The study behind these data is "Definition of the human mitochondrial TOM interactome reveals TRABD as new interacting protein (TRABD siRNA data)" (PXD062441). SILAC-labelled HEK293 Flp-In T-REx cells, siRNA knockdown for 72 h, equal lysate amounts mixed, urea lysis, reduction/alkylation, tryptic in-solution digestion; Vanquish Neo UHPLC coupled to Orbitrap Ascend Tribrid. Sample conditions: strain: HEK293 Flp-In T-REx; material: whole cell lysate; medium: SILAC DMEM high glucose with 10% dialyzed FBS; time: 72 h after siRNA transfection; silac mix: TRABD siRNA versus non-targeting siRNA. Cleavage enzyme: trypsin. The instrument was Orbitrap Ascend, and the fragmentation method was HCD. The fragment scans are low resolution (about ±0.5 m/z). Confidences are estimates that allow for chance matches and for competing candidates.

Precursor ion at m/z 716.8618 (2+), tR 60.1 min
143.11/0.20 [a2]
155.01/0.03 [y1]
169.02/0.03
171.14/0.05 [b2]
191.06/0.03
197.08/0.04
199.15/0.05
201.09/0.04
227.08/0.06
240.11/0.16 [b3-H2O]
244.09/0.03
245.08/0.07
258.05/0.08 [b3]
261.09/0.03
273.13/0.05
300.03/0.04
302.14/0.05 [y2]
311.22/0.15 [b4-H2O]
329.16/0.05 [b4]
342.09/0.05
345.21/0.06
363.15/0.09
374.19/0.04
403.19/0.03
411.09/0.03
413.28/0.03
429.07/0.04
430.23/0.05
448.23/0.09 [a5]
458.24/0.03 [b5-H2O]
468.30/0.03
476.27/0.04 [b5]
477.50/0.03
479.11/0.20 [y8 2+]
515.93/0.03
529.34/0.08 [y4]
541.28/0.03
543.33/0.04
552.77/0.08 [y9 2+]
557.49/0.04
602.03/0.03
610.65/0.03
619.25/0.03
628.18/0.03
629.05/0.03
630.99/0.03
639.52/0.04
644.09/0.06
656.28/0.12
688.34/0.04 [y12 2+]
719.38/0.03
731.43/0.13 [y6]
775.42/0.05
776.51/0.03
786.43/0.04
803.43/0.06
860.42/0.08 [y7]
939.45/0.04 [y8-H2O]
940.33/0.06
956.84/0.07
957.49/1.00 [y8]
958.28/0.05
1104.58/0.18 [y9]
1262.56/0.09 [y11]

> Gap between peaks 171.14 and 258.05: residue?
It works out to 86.91, which fits serine (S) (residue mass 87.03).

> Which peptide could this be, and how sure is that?
GISAFPESDNLFK(+8)
Confidence in the match: very strong, 99%